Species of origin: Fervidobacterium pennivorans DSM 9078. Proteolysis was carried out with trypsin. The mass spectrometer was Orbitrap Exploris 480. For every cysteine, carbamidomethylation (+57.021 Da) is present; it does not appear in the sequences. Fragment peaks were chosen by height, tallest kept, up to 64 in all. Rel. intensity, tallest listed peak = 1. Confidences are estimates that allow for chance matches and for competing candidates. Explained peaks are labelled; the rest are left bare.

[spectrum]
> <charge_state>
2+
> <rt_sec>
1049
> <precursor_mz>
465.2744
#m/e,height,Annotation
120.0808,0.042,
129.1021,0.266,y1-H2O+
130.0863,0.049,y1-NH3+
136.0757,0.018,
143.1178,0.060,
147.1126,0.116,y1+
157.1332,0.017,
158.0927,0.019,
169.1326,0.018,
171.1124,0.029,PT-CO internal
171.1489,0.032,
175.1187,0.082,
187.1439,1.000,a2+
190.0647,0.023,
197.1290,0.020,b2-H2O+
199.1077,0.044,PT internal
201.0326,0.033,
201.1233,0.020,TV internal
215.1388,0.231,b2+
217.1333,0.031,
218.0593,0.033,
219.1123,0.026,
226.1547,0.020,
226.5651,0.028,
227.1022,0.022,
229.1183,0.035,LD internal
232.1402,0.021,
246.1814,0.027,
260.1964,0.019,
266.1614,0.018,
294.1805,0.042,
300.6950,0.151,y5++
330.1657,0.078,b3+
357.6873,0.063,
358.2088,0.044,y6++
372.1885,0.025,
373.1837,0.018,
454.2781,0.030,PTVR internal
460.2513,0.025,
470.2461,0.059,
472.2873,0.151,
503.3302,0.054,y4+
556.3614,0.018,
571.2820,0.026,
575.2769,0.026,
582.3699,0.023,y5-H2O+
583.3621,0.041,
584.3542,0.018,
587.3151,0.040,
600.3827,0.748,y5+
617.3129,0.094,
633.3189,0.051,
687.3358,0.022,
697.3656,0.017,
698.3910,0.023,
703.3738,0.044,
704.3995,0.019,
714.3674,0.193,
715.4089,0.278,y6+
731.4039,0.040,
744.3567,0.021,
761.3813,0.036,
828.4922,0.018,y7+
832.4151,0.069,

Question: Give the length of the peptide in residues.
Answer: It contains 8 residues.

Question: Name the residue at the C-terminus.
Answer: K (lysine).

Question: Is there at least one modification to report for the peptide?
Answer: No, nothing to report.

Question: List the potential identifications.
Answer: TLDPTVRK
Confidence: near certain

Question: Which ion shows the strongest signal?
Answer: Ion: a2+. m/z: 187.1439. Corresponds to the first 2 residues (TL), charge 1+, minus CO.

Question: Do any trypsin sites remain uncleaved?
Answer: Missed cleavages: 1; C-terminal to R7.